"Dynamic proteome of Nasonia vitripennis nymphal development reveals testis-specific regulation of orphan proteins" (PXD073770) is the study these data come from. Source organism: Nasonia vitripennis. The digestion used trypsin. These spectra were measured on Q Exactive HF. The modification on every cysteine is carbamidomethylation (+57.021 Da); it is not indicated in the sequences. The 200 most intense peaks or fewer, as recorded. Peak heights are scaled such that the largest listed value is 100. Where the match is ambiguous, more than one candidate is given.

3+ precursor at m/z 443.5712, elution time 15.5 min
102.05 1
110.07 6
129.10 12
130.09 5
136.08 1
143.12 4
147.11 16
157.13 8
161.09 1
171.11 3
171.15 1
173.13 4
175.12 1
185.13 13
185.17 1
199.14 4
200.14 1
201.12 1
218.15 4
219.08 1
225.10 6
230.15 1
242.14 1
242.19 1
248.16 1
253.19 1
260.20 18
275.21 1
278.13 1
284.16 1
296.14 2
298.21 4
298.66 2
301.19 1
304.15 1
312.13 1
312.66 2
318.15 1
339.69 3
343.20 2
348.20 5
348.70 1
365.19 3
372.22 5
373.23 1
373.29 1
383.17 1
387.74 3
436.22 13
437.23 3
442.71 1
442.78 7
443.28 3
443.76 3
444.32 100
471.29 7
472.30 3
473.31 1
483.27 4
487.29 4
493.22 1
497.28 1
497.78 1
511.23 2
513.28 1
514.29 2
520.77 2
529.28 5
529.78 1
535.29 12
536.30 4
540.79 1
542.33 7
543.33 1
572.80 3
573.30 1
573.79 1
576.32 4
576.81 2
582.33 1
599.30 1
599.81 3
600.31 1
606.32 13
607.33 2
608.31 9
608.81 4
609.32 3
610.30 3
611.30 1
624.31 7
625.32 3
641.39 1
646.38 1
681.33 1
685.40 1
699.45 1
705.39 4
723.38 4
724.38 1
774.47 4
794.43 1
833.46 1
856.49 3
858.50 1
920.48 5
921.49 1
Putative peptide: IASHSQVAVAM(+15.99)AK
Probability: 0.99
Modified residues: oxidation on M11; Elemental formula: C56H97N17O18S; Calculated monoisotopic mass: 1327.6918 Da; Protein match: Probable enoyl-CoA hydratase, mitochondrial (A0A7M7PYG9); Location: 232-244; Precursor neutral mass: 1327.692 Da; Order not fixed by the main ion series: none
Fragment ions: 110.07 (immonium H), 129.10 (y1-H2O), 130.09 (y1-NH3), 143.12 (int VA-CO), 147.11 (y1), 157.13 (a2), 171.11 (int VA), 185.13 (b2), 200.14 (y2-H2O), 201.12 (y2-NH3), 218.15 (y2), 219.08 (int AM(+15.99)), 225.10 (int SH), 278.13 (int ASH-H2O), 296.14 (int ASH), 301.19 (y3-CH4SO), 304.15 (b6-NH3^2), 312.13 (int SHS), 312.66 (b6^2), 318.15 (int VAM(+15.99)), 365.19 (y3), 372.22 (y4-CH4SO), 383.17 (int ASHS), 436.22 (y4), 437.23 (y4 M+1), 471.29 (y5-CH4SO), 472.30 (y5-CH4SO M+1), 497.28 (y10-CH4SO^2), 497.78 (y10-CH4SO^2 M+1), 520.77 (y10-NH3^2), 529.28 (y10^2), 529.78 (y10^2 M+1), 535.29 (y5), 536.30 (y5 M+1), 540.79 (y11-CH4SO^2), 542.33 (y6-CH4SO), 543.33 (y6-CH4SO M+1), 572.80 (y11^2), 573.30 (y11^2 M+1), 576.32 (y12-CH4SO^2), 576.81 (y12-CH4SO^2 M+1), 599.30 (y12-H2O^2), 599.81 (y12-NH3^2), 600.31 (y12-NH3^2 M+1), 606.32 (y6), 607.33 (y6 M+1), 608.31 (y12^2), 608.81 (y12^2 M+1), 624.31 (b6), 625.32 (b6 M+1), 705.39 (y7), 723.38 (b7), 724.38 (b7 M+1), 794.43 (b8), 833.46 (y8), 856.49 (y9-CH4SO), 920.48 (y9), 921.49 (y9 M+1)